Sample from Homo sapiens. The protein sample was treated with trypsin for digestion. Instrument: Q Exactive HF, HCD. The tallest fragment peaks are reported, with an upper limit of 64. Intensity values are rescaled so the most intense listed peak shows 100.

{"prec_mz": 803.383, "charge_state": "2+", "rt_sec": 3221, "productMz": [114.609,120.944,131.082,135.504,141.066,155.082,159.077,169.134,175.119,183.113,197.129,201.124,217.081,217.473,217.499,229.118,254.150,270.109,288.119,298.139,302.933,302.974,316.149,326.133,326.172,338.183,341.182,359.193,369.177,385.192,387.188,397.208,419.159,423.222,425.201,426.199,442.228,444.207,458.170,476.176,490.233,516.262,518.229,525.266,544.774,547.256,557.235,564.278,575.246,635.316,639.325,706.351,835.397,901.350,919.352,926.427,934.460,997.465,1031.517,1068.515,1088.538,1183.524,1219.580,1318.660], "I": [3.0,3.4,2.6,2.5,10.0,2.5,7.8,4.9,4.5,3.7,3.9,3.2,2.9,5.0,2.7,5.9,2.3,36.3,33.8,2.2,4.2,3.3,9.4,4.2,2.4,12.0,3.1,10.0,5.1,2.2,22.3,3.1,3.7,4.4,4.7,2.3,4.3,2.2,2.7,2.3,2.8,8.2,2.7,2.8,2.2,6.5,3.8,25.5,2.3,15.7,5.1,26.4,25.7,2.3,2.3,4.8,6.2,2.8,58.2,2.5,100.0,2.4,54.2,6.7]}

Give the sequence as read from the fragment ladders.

The uncharged mass of the precursor at m/z 803.383 (2+) is 1604.751 Da.

For the y series, read from the C-terminus and start from water plus a proton (19.018):
y1 175.119: +156.101 = R
y2 338.183: +163.064 = Y
y4 564.278: +226.095 = a gap that could be E + P
y5 635.316: +71.038 = A
y6 706.351: +71.035 = A
y7 835.397: +129.046 = E
y8 934.460: +99.063 = V
y9 1031.517: +97.057 = P
y10 1088.538: +57.021 = G
y11 1219.580: +131.042 = M
y12 1318.660: +99.080 = V
From the last y ion to the intact peptide (MH+): 287.10 = an unassigned stretch

Take a proton (1.007) as the start and read the b series from the N-terminus:
b2 159.077: +158.070 = a gap that could be A + S, or G + T
b3 288.119: +129.042 = E
b4 387.188: +99.069 = V
b5 518.229: +131.041 = M
b6 575.246: +57.017 = G

So far the sequence reads {158.070}EVMGPVEAA{226.095}YR, with masses in place of the unread parts.

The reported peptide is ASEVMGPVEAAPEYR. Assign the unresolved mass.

- AS: calculated 158.069, observed 158.070
- PE: calculated 226.095, observed 226.095
Whole peptide: calculated 1604.750 Da, measured 1604.751.

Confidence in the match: firm, 99%
Annotation: 175.119 -> y1, 338.183 -> y2, 564.278 -> y4, 635.316 -> y5, 706.351 -> y6, 835.397 -> y7, 934.460 -> y8, 1031.517 -> y9, 516.262 -> y9 2+, 1088.538 -> y10, 544.774 -> y10 2+, 1219.580 -> y11, 1318.660 -> y12, 159.077 -> b2, 288.119 -> b3, 387.188 -> b4, 518.229 -> b5, 575.246 -> b6, 547.256 -> y4-NH3, 141.066 -> b2-H2O, 270.109 -> b3-H2O, 369.177 -> b4-H2O, 557.235 -> b6-H2O, 131.082 -> a2, 359.193 -> a4, 490.233 -> a5, 155.082 -> int GP, 169.134 -> int PV-CO, 197.129 -> int PV, 201.124 -> int EV-CO, 217.081 -> int SE, 229.118 -> int EV, 254.150 -> int GPV, 298.139 -> int APE, 316.149 -> int SEV, 326.172 -> int PVE, 385.192 -> int VMGP, 397.208 -> int PVEA